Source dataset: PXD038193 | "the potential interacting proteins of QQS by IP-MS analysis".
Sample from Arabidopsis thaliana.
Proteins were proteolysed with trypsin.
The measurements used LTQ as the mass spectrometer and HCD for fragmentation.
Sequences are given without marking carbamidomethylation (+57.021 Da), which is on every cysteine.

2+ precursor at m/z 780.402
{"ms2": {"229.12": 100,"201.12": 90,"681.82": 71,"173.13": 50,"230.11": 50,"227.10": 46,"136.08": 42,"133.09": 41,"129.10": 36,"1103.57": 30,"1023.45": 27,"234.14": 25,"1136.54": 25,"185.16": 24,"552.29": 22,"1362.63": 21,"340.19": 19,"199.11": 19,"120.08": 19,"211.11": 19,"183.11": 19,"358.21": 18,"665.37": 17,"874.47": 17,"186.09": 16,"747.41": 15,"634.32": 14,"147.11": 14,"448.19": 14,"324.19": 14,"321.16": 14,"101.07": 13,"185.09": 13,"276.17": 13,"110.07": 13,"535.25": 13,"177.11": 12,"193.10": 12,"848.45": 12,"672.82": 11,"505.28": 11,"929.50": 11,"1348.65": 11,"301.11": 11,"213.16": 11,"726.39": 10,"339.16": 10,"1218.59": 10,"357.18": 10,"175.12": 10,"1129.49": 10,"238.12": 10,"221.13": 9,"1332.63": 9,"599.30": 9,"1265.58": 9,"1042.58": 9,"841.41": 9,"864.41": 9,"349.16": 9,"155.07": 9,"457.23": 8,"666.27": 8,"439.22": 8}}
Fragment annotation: y2 +PN (230.11), y3 +K (358.21), y4 +F (505.28), y5 +E (634.32), y6 +I (747.41), y7 +T (848.45), y10 +PSA (1103.57), y10++ (552.29), y11 +D (1218.59), b2 +EV (229.12), b4 +ID (457.23), b2-H2O (211.11), b3-H2O (324.19), b4-H2O (439.22), a2 (201.12), internal PSAT (357.18), internal PSATIE (599.30), immonium F (120.08)
Proposed peptide: EVIDPSATIEFKPN
Conf.: almost certain
Bond coverage: 9 of 13
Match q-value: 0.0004
Observed mass: 1558.789 Da
Residues the ladder does not order: E1-V2, P5-A7, P13-N14